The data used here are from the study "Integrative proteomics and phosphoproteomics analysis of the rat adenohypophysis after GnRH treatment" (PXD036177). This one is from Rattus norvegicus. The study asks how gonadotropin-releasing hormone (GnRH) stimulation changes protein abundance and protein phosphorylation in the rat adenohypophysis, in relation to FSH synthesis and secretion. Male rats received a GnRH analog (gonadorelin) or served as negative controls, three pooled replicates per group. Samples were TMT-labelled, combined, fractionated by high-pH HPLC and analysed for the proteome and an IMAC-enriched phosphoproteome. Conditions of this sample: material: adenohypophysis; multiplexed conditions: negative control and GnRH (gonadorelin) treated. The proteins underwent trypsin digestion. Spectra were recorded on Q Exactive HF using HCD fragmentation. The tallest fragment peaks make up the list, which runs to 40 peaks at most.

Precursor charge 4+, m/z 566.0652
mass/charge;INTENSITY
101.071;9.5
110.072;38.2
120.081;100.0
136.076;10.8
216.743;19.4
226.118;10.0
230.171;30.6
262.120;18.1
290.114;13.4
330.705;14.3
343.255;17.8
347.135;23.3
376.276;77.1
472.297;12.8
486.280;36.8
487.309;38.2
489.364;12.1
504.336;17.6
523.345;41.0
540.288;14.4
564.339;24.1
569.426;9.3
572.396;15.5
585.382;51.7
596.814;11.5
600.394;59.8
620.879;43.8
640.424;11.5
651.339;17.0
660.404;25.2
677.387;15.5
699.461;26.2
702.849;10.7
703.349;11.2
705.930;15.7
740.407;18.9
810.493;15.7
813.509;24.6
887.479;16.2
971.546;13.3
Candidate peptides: {"[TMT6plex]-LGSIVNFSQDPDVHFK[TMT6plex]": "firm, 99%"}
Chemical formula: C98[13C]8H163N23[15N]2O29
Calculated monoisotopic mass: 2260.2258 Da
Precursor mass error: +2.6 ppm
Explained intensity: 61%
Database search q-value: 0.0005
Protein: Clathrin heavy chain 1 (Cltc, P11442)
Taxon: Rattus norvegicus
Precursor neutral mass: 2260.232 Da
Ions assigned: 101.07 [imm Q], 110.07 [imm H], 120.08 [imm F], 230.17 [tag ion], 262.12 [int. NF], 330.71 [y3^2], 343.26 [b1], 376.28 [y1], 486.28 [y6^2], 487.31 [b3], 523.35 [y2], 572.40 [a4], 600.39 [b4], 651.34 [y9^2], 660.40 [y3], 699.46 [b5], 813.51 [b6], 971.55 [y6]